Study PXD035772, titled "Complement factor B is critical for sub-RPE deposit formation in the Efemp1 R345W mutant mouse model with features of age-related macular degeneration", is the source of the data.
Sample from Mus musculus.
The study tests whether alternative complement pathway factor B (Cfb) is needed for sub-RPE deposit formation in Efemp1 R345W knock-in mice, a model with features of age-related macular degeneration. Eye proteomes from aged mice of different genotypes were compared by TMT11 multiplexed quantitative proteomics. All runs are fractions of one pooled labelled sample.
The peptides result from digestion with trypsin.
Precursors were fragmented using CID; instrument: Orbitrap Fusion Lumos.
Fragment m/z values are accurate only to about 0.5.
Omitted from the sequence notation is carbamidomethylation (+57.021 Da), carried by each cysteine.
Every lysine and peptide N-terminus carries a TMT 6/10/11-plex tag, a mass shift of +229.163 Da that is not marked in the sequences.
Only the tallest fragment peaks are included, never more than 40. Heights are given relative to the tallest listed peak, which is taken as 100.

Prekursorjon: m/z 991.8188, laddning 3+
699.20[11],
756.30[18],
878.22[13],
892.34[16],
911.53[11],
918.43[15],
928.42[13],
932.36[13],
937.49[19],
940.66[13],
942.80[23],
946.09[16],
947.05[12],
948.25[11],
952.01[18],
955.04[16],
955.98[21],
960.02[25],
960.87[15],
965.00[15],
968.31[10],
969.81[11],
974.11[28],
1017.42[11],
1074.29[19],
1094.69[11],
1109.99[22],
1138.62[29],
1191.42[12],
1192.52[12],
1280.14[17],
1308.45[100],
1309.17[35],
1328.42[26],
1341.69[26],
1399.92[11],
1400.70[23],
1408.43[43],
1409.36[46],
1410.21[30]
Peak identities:
y7	699.20
y8	756.30
b18(2+) or y10	940.66
b9 or b20(2+)	1017.42
b21(2+)	1074.29
y12	1094.69
b22(2+)	1109.99
y13	1191.42
y29(2+)	1308.45
b27(2+)	1328.42
Proposed peptides:
  Q(deam)GPSGSSGERGPP(ox)GPMGPPGLAGPPGESGR, 40%
  Q(deam)GPSGSSGERGPPGPM(ox)GPPGLAGPPGESGR, 10%
  QGPSGSSGERGPPGPM(ox)GPPGLAGPPGESGR via the M+1 peak, 5%
Measured neutral mass: 2972.435 Da